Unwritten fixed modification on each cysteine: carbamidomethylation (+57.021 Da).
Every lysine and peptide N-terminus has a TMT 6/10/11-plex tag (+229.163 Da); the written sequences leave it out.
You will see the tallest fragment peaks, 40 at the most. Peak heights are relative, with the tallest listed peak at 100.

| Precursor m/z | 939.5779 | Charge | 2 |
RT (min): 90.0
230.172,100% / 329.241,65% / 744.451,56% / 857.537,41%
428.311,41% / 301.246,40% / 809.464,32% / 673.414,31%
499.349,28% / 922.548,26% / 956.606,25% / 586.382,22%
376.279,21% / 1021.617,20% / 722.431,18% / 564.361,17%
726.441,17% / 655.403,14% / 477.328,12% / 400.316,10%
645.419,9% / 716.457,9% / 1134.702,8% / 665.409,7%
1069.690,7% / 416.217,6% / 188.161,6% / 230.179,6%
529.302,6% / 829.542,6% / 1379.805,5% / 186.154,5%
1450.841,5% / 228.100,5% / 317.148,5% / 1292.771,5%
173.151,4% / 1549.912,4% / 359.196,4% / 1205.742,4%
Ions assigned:
* 376.28 = y1 +K
* 477.33 = y2 +T
* 564.36 = y3 +S
* 665.41 = y4 +T
* 722.43 = y5 +G
* 809.46 = y6 +S
* 922.55 = y7 +L
* 1021.62 = y8 +V
* 1134.70 = y9 +I
* 1205.74 = y10 +A
* 1292.77 = y11 +S
* 1379.81 = y12 +S
* 1450.84 = y13 +A
* 1549.91 = y14 +V
* 329.24 = b1 +V
* 428.31 = b2 +V
* 499.35 = b3 +A
* 586.38 = b4 +S
* 673.41 = b5 +S
* 744.45 = b6 +A
* 857.54 = b7 +I
* 956.61 = b8 +V
* 1069.69 = b9 +L
* 655.40 = b5-H2O
* 726.44 = b6-H2O
* 301.25 = a1
* 400.32 = a2
* 645.42 = a5
* 716.46 = a6
* 829.54 = a7
* 317.15 = internal-ASSA
* 359.20 = internal-SSAI
* 230.17 = cleaved tag
Suggested sequence: VVASSAIVLSGTSTK (prob. 0.99)
Formula: C77[13C]8H150N18[15N]2O26
Theoretical neutral mass: 1877.1239 Da
Precursor mass error: +9.2 ppm
Explained intensity: 95%
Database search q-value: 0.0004
From protein: DUF881 domain-containing protein (Dhaf_0148, B8FZD3)
Taxon: Desulfitobacterium hafniense
Order not fixed by the main ion series: none

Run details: The sample analysed here came from Desulfitobacterium hafniense DCB-2. The sample: strain: DCB-2; material: cells; extract: OFF-Gel peptide fraction; fraction: 12. Peptides were produced with trypsin as the protease. Note that the data were acquired on Orbitrap Fusion Lumos with HCD fragmentation.